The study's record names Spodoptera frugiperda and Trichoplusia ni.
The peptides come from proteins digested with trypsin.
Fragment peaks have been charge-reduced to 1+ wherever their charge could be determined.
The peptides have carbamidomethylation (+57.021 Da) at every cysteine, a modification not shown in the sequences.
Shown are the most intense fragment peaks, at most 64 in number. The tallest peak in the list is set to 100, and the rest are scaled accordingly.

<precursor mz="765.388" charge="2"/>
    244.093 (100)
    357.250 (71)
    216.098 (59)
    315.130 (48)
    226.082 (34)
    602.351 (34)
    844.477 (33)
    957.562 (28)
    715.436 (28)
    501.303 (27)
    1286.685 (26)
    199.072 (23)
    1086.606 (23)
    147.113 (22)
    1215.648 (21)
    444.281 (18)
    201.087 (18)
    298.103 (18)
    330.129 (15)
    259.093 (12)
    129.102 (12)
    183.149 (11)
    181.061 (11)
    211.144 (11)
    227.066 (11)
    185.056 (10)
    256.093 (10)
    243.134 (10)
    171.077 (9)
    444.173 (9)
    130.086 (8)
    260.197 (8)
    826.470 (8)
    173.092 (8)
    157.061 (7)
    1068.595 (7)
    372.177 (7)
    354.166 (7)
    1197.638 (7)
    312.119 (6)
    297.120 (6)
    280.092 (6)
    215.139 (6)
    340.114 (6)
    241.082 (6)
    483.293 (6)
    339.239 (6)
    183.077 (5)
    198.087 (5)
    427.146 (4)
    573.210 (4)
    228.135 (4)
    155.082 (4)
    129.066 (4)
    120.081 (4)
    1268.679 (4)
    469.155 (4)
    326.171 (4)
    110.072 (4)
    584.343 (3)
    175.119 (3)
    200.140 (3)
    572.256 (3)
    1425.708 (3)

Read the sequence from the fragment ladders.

Precursor (2+) at m/z 765.388: neutral mass 1528.761 Da.

y series | from C-terminus | start H2O + H+ (19.018):
y1 147.113: +128.095 = K
y2 260.197: +113.084 = L/I
y3 357.250: +97.053 = P
y4 444.281: +87.031 = S
y5 501.303: +57.022 = G
y6 602.351: +101.048 = T
y7 715.436: +113.085 = L/I
y8 844.477: +129.041 = E
y9 957.562: +113.085 = L/I
y10 1086.606: +129.044 = E
y11 1215.648: +129.042 = E
y12 1286.685: +71.037 = A
Delta mass, final y ion to intact peptide (MH+): 243.08 = a gap that may be D + Q, or E + N, or G + W (this step gives no order)

The b ions, taken from the N-terminus, build up from a proton (1.007):
b2 244.093: +243.086 = a gap that may be D + Q, or E + N, or G + W (this step gives no order)
b3 315.130: +71.037 = A
b4 444.173: +129.043 = E
b5 573.210: +129.037 = E

Partial sequence: {243.086}AEELELTGSPLK. L is written for L/I.

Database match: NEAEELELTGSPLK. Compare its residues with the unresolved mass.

Gap 243.086 -> NE (243.086)
Calculated mass 1528.762 Da; observed 1528.761 Da.

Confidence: 0.99
Peak labels: {"147.113": "y1", "260.197": "y2", "357.250": "y3", "444.281": "y4", "501.303": "y5", "602.351": "y6", "715.436": "y7", "844.477": "y8", "957.562": "y9", "1086.606": "y10", "1215.648": "y11", "1286.685": "y12", "244.093": "b2", "315.130": "b3", "444.173": "b4", "573.210": "b5", "129.102": "y1-H2O", "130.086": "y1-NH3", "339.239": "y3-H2O", "483.293": "y5-H2O", "584.343": "y6-H2O", "826.470": "y8-H2O", "1068.595": "y10-H2O", "1197.638": "y11-H2O", "1268.679": "y12-H2O", "226.082": "b2-H2O", "227.066": "b2-NH3", "297.120": "b3-H2O", "298.103": "b3-NH3", "427.146": "b4-NH3", "216.098": "a2", "173.092": "int(EA-CO)", "183.077": "int(EA-H2O)", "183.149": "int(PL-CO)", "201.087": "int(EA)", "211.144": "int(PL)", "215.139": "int(LT)", "241.082": "int(EE-H2O)", "243.134": "int(EL)", "259.093": "int(EE)", "312.119": "int(EAE-H2O)", "330.129": "int(EAE)", "354.166": "int(EEL-H2O)", "372.177": "int(EEL)"}